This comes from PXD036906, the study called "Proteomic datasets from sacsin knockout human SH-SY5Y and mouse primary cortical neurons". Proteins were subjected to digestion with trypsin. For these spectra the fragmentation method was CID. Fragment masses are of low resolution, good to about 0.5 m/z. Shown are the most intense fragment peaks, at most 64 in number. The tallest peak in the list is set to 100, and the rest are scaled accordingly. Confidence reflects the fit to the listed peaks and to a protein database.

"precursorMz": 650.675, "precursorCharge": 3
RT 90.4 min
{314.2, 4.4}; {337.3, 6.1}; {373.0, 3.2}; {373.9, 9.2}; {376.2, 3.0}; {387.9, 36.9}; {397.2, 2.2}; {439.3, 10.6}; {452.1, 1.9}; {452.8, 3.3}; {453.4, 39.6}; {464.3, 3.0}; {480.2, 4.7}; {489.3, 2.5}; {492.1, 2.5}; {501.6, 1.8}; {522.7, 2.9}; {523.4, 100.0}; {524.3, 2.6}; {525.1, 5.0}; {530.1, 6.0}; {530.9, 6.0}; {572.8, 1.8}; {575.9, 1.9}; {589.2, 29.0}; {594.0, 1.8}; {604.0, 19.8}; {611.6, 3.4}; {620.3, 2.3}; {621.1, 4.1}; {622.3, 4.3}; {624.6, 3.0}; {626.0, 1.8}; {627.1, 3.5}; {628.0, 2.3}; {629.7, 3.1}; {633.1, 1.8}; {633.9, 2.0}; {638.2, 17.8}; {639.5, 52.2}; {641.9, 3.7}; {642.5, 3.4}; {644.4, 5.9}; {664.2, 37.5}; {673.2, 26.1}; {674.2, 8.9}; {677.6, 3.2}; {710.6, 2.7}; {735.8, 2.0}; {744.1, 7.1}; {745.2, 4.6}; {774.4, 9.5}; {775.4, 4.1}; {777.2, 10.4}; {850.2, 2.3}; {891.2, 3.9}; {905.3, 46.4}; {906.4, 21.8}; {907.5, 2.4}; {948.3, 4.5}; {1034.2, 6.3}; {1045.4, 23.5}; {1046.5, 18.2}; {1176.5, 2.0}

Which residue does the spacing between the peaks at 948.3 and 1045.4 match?
The residue mass of proline (P) is 97.1, which matches the gap of 97.1.

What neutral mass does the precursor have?
Mass (neutral) 1949.003 Da, computed as (m/z − 1.00728) × 3.

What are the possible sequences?
(tmt)-LHFFMPGFAPLTAQGS
Chance of being right: 0.99

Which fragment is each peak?
b3++ = 314.2, b4++ = 387.9, b5++ = 453.4, b2+ = 480.2, b8++ = 604.0, b9++ = 639.5, y7+ = 673.2, y7+ isotope = 674.2, b4+ = 774.4, b4+ isotope = 775.4, b5+ = 905.3, b5+ isotope = 906.4, y10+ = 948.3, y11+ = 1045.4, y11+ isotope = 1046.5, y12+ = 1176.5